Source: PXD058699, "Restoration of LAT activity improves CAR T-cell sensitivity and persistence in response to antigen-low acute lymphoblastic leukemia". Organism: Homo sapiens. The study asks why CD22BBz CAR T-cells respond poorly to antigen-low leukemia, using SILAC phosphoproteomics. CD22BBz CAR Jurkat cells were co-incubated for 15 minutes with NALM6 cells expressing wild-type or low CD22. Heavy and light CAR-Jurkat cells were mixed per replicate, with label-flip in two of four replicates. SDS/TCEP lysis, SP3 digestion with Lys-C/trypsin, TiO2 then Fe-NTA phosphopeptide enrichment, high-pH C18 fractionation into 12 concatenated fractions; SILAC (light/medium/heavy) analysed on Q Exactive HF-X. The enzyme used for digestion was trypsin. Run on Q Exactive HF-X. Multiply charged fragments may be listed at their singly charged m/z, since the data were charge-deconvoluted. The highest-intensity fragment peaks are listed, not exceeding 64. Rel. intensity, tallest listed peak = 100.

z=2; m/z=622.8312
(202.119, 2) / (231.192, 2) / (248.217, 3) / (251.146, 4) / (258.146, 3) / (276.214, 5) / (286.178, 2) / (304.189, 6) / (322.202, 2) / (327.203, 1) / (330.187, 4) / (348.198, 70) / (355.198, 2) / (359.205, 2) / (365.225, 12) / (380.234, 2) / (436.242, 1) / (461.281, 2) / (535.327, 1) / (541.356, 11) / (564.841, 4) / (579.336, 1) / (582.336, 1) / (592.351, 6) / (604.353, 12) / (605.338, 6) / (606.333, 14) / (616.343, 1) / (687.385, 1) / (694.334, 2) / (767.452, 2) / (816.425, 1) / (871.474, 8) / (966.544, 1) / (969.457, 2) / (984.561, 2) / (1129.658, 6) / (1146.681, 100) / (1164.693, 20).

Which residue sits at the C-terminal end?
R, arginine.

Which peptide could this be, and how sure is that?
R[Label:13C(6)]IPVS[Phospho]PEQAR[Label:13C(6)]
Reliability: 99%

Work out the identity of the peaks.
380.234 → y3
606.333 → y5
969.457 → y8
276.214 → b2
871.474 → y8-H3PO4
436.242 → y8-H3PO4(2+)
984.561 → y9-H3PO4
541.356 → b5-H3PO4
767.452 → b7-H3PO4
966.544 → b9-H3PO4
248.217 → a2

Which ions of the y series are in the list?
y3, y5 and y8.

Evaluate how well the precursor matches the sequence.
That is an error of +0.1 ppm, since the calculated m/z is 622.8311.

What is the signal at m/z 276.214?
At m/z 276.214: b2, corresponding to the first 2 residues (RI), charge 1+.

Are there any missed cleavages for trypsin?
None.